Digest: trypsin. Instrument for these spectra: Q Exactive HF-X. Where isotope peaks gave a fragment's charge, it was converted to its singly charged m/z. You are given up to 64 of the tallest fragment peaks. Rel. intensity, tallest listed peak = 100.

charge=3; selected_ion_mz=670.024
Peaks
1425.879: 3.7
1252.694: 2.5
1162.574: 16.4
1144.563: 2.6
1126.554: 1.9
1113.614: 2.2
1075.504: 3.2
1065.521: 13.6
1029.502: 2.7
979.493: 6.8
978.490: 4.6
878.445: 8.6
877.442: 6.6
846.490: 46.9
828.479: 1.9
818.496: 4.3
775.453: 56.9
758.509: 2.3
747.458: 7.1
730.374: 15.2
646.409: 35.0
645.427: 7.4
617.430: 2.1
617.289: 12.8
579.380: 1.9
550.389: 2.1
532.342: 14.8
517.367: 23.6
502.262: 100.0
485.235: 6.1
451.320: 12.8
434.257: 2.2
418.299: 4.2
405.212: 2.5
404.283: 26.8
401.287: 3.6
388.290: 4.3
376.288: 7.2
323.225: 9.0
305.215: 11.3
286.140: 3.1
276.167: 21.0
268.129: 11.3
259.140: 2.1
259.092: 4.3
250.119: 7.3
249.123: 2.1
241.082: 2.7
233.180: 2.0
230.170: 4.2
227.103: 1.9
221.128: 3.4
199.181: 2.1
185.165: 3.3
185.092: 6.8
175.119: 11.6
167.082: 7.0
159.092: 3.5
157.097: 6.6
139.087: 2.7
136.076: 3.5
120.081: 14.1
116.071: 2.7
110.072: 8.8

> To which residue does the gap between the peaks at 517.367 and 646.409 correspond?
gap=129.042; residue=glutamate (E); residue mass=129.043

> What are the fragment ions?
175.12 y1 +R, 276.17 y2 +T, 405.21 y3 +E, 502.26 y4 +P, 617.29 y5 +D, 730.37 y6 +L, 877.44 y7 +F, 978.49 y8 +T, 1065.52 y9 +S, 1162.57 y10 +P, 404.28 b1 +(+304.21)-V, 517.37 b2 +I, 646.41 b3 +E, 775.45 b4 +E, 846.49 b5 +A, 259.14 y2-NH3, 485.24 y4-NH3, 1144.56 y10-H2O, 828.48 b5-H2O, 1113.61 b8-H2O, 376.29 a1, 747.46 a4, 818.50 a5, 157.10 internal-PS-CO, 167.08 internal-PS-H2O, 185.09 internal-PS, 221.13 internal-TF-CO, 227.10 internal-PE, 241.08 internal-EE-H2O, 249.12 internal-TF, 259.09 internal-EE, 268.13 internal-PST-H2O, 286.14 internal-PST, 120.08 imm. F, 305.22 whole tag

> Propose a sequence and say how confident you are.
1. (+304.21)-VIEEAPSTFLDPETR, very strong